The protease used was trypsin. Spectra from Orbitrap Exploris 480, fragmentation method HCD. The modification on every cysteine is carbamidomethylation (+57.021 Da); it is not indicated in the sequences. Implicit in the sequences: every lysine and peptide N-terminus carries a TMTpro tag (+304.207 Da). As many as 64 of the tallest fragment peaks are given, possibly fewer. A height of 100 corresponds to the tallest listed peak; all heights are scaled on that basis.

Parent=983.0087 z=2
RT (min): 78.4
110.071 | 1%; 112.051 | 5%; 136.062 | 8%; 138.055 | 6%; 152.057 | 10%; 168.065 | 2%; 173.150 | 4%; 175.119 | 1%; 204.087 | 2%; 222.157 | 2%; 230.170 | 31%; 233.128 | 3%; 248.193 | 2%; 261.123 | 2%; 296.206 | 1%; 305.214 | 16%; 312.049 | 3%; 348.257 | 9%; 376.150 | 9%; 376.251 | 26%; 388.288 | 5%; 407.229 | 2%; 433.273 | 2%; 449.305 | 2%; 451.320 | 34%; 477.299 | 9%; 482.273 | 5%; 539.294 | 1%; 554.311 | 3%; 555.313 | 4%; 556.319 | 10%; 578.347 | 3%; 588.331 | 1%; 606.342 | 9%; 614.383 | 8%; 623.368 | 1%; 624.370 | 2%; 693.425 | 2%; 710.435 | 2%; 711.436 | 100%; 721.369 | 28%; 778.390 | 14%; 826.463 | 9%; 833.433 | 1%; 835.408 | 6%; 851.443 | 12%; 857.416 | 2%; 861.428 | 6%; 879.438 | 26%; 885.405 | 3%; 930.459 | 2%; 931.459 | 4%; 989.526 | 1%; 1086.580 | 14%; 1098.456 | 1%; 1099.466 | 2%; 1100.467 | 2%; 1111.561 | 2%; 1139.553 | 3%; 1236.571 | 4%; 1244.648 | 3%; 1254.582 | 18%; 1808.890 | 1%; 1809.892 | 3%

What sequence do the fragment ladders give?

The precursor ion at m/z 983.0087 carries charge 2+, so its neutral mass is 1964.003 Da.

The y series goes from the C-terminus, and its starting value is water plus a proton (19.018):
y1 451.320: +432.302 = K(+304.21)
y2 614.383: +163.063 = Y
y3 711.436: +97.053 = P
y4 826.463: +115.027 = D
y5 989.526: +163.063 = Y
y6 1086.580: +97.054 = P
y8 1244.648: +158.068 = a gap that fits A + S, or G + T (order open)
MH+ minus the last y ion: 720.36 = an open gap

Reading from the N-terminal end, the b series starts at a proton (1.007):
b1 376.251: +375.244 = A with the terminal +304.21
b2 477.299: +101.048 = T
b3 606.342: +129.043 = E
b4 721.369: +115.027 = D
b5 778.390: +57.021 = G
b6 879.438: +101.048 = T
b8 1139.553: +260.115 = a gap that fits L/I + M(+15.99), or P + Y (order open)
b9 1254.582: +115.029 = D
End of the b ladder to MH+ - H2O: 692.42 = an open gap

With a calculated mass of 1964.002 Da, ATEDGTPYDPYK is the matched peptide.

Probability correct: 99%
Ions assigned: 233.128: PY-CO internal; 261.123: PY internal; 305.214: cleaved tag; 348.257: a1; 376.150: PYD internal; 376.251: b1; 449.305: a2; 451.320: y1; 477.299: b2; 578.347: a3; 588.331: b3-H2O; 606.342: b3; 614.383: y2; 693.425: y3-H2O; 711.436: y3; 721.369: b4; 778.390: b5; 826.463: y4; 851.443: a6; 861.428: b6-H2O; 879.438: b6; 989.526: y5; 1086.580: y6; 1111.561: a8; 1139.553: b8; 1236.571: b9-H2O; 1244.648: y8; 1254.582: b9